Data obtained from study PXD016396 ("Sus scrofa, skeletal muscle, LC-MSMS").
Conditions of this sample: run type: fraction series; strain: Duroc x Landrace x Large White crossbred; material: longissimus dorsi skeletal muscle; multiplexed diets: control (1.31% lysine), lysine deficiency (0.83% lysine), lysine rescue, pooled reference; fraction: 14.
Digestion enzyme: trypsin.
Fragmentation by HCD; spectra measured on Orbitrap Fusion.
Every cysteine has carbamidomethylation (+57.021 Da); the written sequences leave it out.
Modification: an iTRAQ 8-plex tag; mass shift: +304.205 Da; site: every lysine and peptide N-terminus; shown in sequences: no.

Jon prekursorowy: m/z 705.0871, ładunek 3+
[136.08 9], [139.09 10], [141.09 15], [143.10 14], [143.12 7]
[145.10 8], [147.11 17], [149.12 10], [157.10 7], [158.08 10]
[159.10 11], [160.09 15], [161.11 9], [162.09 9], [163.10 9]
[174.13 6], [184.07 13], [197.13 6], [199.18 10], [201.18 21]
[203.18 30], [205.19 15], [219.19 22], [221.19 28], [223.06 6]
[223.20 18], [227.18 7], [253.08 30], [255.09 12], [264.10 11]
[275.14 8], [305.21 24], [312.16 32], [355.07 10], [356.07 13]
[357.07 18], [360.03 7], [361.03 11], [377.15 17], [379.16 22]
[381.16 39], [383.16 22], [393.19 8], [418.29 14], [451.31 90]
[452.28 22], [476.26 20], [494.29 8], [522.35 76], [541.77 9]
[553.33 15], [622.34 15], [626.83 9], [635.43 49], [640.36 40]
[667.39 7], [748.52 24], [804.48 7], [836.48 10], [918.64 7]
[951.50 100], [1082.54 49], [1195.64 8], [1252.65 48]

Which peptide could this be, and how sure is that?
FTSPVDMLGILLAK
Estimated probability: 99%
Other possibilities: none

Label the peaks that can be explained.
197.13 -> internal PV; 199.18 -> internal IL-CO; 227.18 -> internal IL; 312.16 -> internal PVD; 451.31 -> y1; 452.28 -> b1; 522.35 -> y2; 553.33 -> b2; 622.34 -> b3-H2O; 635.43 -> y3; 640.36 -> b3; 748.52 -> y4; 836.48 -> b5; 951.50 -> b6; 1082.54 -> b7; 1195.64 -> b8; 1252.65 -> b9

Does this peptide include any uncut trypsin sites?
Missed sites: 0.